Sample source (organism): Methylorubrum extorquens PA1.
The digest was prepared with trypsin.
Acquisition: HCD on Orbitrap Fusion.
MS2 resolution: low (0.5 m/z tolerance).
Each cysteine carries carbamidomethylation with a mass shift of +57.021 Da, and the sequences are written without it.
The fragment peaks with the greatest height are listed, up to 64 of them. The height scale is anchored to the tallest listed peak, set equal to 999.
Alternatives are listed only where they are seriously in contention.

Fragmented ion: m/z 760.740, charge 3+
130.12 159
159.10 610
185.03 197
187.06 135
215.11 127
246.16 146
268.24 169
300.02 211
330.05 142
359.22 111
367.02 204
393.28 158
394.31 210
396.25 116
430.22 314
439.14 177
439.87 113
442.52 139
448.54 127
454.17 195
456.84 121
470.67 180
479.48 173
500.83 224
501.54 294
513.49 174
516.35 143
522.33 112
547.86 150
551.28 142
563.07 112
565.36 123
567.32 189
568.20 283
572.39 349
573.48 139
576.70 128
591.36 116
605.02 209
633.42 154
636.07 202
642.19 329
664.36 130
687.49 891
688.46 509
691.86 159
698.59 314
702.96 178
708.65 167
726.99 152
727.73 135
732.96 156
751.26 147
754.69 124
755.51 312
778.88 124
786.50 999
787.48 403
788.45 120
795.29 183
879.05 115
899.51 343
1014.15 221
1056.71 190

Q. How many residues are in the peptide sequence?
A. Peptide length = 22 residues.

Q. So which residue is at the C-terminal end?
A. Residue: arginine (R).

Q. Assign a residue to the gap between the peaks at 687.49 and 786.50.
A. Gap of 99.01 observed, consistent with residue mass 99.07 for valine (V).

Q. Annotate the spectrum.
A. 246.16 = y(2) +AR | 359.22 = y(3) +I | 430.22 = y(4) +A | 572.39 = y(6) +AA | 687.49 = y(7) +D | 786.50 = y(8) +V | 899.51 = y(9) +L | 215.11 = b(2) +VD | 454.17 = b(5) +APA | 664.36 = b(7)-NH3 | 187.06 = a(2) | 159.10 = immonium W | 573.48 = y(6) isotope | 688.46 = y(7) isotope | 787.48 = y(8) isotope

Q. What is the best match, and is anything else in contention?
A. VDAPAVQLTNADWLVDAAAIAR
How sure: secure